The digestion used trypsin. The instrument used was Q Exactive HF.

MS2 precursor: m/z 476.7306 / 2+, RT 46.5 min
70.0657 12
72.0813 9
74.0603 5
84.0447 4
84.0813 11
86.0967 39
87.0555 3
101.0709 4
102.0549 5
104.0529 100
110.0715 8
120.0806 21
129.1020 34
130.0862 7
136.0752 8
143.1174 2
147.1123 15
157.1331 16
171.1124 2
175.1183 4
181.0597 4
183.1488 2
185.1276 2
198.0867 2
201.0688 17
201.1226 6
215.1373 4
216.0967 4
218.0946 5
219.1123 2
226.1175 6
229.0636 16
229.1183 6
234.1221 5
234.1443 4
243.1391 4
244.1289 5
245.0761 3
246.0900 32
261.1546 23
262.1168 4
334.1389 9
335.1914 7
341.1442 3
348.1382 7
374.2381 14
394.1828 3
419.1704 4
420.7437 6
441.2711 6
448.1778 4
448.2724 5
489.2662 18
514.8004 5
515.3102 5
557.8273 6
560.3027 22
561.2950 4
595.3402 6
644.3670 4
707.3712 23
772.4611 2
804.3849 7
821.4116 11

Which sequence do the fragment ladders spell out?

For the precursor at m/z 476.7306 in charge state 2+, the neutral mass is 951.447 Da.

Start at 19.018 (water plus a proton) and follow the y series from the C-terminus:
y1 147.1123: +128.0945 = K
y2 261.1546: +114.0423 = N
y3 374.2381: +113.0835 = L/I
y4 489.2662: +115.0281 = D
y5 560.3027: +71.0365 = A
y6 707.3712: +147.0685 = F
y7 821.4116: +114.0404 = N
Interval from the last y ion to the full peptide (MH+): 131.04 = M

matched_peptide = MNFADLNK; calculated_mass = 951.448 Da. The masses do not tell L from I, so that choice is not read from the ladders.

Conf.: confident
Ion assignments: 84.0813 (immonium K-17); 86.0967 (immonium L/I); 87.0555 (immonium N); 104.0529 (immonium M); 120.0806 (immonium F); 129.1020 (y1-18); 130.0862 (y1-17); 147.1123 (y1); 201.1226 (DL-28 internal); 218.0946 (a2); 219.1123 (FA internal); 229.0636 (b2-17); 229.1183 (DL internal); 234.1221 (NF-28 internal); 244.1289 (y2-17); 246.0900 (b2); 261.1546 (y2); 262.1168 (NF internal); 334.1389 (FAD internal); 374.2381 (y3); 448.1778 (NFAD internal); 489.2662 (y4); 560.3027 (y5); 707.3712 (y6); 804.3849 (y7-17); 821.4116 (y7)